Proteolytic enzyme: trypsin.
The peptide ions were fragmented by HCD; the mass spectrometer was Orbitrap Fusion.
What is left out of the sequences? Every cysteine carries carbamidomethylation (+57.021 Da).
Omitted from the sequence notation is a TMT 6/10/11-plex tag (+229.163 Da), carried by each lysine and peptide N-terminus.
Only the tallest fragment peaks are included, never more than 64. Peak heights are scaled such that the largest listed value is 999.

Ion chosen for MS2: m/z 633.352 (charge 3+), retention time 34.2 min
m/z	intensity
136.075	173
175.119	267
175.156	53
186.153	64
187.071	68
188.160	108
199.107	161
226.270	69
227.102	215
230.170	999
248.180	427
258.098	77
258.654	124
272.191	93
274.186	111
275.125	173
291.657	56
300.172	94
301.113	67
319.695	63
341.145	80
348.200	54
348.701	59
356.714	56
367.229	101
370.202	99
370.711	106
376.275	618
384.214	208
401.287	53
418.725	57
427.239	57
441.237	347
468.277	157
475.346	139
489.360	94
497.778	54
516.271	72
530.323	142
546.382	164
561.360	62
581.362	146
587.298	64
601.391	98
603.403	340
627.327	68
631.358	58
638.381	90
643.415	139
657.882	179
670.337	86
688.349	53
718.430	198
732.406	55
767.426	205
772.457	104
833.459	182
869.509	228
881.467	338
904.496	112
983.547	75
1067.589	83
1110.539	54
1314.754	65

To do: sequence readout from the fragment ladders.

For the precursor at m/z 633.352 in charge state 3+, the neutral mass is 1897.034 Da.

y ladder, starting at 19.018 for water plus a proton, read from the C-terminus:
y1 376.275: +357.257 = K(+229.16)
y2 489.360: +113.085 = L/I
y3 546.382: +57.022 = G
y4 603.403: +57.021 = G
y5 718.430: +115.027 = maybe D
y6 833.459: +115.029 = D
y7 904.496: +71.037 = A
From: last y ion; to: whole peptide (MH+); difference: 993.55 = a gap of unknown composition

b ladder, read from the N-terminal end, beginning with a proton (1.007):
b1 367.229: +366.222 = H with the terminal +229.16
b2 468.277: +101.048 = T
b3 581.362: +113.085 = L/I
b4 638.381: +57.019 = G
b5 767.426: +129.045 = E
b6 881.467: +114.041 = N

From b 881.467, y 904.496 and the neutral mass: 113.09 = L/I

These steps get as far as HTLGENLAD[115.027]GGLK, leaving the gaps open. L = Leu or Ile.

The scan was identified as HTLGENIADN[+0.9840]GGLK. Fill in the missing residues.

Gap 115.027 -> N[+0.9840] (115.027)
Peptide mass: 1897.031 Da (calculated).

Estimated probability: 99%
Explained peaks:
376.275 y1
489.360 y2
546.382 y3
603.403 y4
718.430 y5
833.459 y6
904.496 y7
367.229 b1
468.277 b2
581.362 b3
638.381 b4
319.695 b4++
767.426 b5
384.214 b5++
881.467 b6
441.237 b6++
497.778 b7++
301.113 GEN internal
230.170 whole tag